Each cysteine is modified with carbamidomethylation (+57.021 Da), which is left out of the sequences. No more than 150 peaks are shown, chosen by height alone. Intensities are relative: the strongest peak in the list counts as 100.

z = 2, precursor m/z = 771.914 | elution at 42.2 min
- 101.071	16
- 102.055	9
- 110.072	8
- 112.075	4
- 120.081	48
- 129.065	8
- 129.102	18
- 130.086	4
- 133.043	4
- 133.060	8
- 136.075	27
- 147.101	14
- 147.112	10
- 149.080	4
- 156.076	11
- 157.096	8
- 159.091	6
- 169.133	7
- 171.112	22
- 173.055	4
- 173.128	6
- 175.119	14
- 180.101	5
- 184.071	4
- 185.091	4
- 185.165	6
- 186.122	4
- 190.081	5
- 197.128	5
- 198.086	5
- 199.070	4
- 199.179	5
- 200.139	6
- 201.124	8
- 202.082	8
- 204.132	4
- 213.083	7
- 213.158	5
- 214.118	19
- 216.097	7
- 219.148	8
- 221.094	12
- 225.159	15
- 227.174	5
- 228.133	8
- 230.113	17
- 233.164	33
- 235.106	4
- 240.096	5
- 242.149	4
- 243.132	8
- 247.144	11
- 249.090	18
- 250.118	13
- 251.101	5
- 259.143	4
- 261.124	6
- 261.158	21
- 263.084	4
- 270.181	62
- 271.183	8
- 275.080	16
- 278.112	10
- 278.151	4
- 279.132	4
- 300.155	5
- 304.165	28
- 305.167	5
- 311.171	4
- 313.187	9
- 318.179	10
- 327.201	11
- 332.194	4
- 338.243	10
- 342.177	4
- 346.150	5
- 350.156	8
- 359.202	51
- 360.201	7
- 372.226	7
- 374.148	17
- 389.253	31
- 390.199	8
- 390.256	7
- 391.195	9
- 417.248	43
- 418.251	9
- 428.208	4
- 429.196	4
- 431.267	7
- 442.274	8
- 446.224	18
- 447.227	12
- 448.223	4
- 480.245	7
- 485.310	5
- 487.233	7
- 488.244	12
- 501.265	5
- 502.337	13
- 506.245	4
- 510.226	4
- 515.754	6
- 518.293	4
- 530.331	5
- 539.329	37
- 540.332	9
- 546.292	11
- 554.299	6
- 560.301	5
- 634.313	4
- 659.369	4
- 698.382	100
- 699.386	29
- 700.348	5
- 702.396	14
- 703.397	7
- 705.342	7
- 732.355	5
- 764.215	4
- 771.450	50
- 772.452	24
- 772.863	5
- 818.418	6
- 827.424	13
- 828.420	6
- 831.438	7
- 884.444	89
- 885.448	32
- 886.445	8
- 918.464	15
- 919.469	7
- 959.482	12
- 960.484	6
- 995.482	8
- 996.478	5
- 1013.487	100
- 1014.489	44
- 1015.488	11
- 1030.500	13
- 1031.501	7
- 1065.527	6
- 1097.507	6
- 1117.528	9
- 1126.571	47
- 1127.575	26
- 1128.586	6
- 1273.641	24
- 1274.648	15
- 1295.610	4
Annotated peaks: {"175.119": "y1 +R", "359.202": "y3 +PS", "488.244": "y4 +E", "698.382": "y6 +PI", "827.424": "y7 +E", "884.444": "y8 +G", "1013.487": "y9 +E", "1126.571": "y10 +I", "1273.641": "y11 +F", "171.112": "b2 +IG", "270.181": "b3 +V", "417.248": "b4 +F", "530.331": "b5 +I", "659.369": "b6 +E", "342.177": "y3-NH3", "995.482": "y9-H2O", "389.253": "a4", "502.337": "a5", "129.102": "int. GV-CO", "157.096": "int. GV", "185.091": "int. PS", "219.148": "int. VF-CO", "233.164": "int. FI-CO", "243.132": "int. IE", "247.144": "int. VF", "261.158": "int. FI", "300.155": "int. IEG", "304.165": "int. GVF", "390.199": "int. FIE", "429.196": "int. IEGE", "102.055": "imm. E", "120.081": "imm. F", "271.183": "b3 M+1", "305.167": "int. GVF M+1", "390.256": "a4 M+1", "418.251": "b4 M+1", "699.386": "y6 M+1", "828.420": "y7 M+1", "885.448": "y8 M+1", "886.445": "y8 M+2", "996.478": "y9-H2O M+1", "1014.489": "y9 M+1", "1015.488": "y9 M+2", "1127.575": "y10 M+1", "1128.586": "y10 M+2", "1274.648": "y11 M+1"}
Peptide call: IGVFIEGEPIEPSR, probability 0.99
Mods: none
Elemental formula: C70H111N17O22
Calculated monoisotopic mass: 1541.8090 Da
Explained intensity: 54%
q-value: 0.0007
Neutral mass: 1541.813 Da
Likely interfering peptide: M[Oxidation]TPTKPM[Oxidation]VVETFSEYPPLGR (3+), giving b2 249.090, y4 442.274, y5 539.329, y6 702.396, y7 831.438, y8 918.464, y9 1065.527

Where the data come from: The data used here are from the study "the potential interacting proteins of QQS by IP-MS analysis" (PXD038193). Material from Arabidopsis thaliana was analysed. Conditions of this sample: material: anthers; time: flower stage 12-15; genotype: QQS overexpression (35S:QQS-GFP); extract: anti-GFP immunoprecipitation. Proteins were subjected to digestion with trypsin. Note that the data were acquired on LTQ with HCD fragmentation.